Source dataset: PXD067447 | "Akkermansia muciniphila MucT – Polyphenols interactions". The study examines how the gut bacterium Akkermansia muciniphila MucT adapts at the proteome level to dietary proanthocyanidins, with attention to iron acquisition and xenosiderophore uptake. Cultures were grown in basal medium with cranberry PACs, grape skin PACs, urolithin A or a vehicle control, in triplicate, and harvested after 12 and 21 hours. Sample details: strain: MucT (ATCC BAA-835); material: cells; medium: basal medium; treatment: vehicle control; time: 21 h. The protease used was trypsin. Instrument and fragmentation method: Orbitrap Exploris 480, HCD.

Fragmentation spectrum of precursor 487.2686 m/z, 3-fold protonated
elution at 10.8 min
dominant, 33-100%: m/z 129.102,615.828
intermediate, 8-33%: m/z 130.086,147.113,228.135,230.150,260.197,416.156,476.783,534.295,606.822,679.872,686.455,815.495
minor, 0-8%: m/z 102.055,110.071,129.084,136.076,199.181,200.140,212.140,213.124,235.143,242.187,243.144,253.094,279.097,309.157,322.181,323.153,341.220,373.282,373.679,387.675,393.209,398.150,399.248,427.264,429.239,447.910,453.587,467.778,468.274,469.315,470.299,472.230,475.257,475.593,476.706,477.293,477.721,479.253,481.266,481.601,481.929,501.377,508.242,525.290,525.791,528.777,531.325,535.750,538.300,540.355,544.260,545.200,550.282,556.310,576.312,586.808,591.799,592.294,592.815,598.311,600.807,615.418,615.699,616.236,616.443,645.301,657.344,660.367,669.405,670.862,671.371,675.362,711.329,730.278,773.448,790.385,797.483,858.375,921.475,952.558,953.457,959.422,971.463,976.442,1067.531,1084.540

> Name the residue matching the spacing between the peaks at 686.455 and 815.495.
Peak-to-peak difference 129.040; matches glutamate (E), residue mass 129.043.

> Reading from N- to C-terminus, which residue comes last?
It is lysine (K).

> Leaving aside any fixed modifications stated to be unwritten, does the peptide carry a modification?
No.

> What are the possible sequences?
TKYDHEANKLLK
Posterior probability: 99%
Close rivals: none found

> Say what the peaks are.
y1-H2O at 129.102, y10^2 at 615.828, y8^2 at 476.783, y1 at 147.113, y2 at 260.197, y10-H2O^2 at 606.822, y6 at 686.455, y9^2 at 534.295, y7 at 815.495, y1-NH3 at 130.086, y11^2 at 679.872, b2 at 230.150, int(YDH) at 416.156, b10^2 at 600.807, b5 at 645.301, parent-H2O^3+i at 481.601, immonium Y at 136.076, b9^2 at 544.260, parent-H2O^3 at 481.266, immonium H at 110.071, y11^3 at 453.587, b6^2 at 387.675, y3 at 373.282, y5 at 615.418, b5^2 at 323.153, int(YDHE) at 545.200, b11^2 at 657.344, b2-H2O at 212.140, int(ANKL) at 427.264, immonium E at 102.055, b9-NH3^2 at 535.750, y11-H2O^2 at 670.862, int(DH) at 253.094, y2-H2O at 242.187, y4 at 501.377, y8-H2O^2 at 467.778, b10-NH3^2 at 592.294, y8 at 952.558, b10-H2O^2 at 591.799, y7-H2O^2 at 399.248, int(YD) at 279.097, b4 at 508.242, y9-H2O^2+i at 525.791, y9-H2O^2 at 525.290, b2-NH3 at 213.124, b3 at 393.209, y7-H2O at 797.483, y8-NH3^2 at 468.274, b8 at 959.422, int(NKLL) at 469.315, int(NK) at 243.144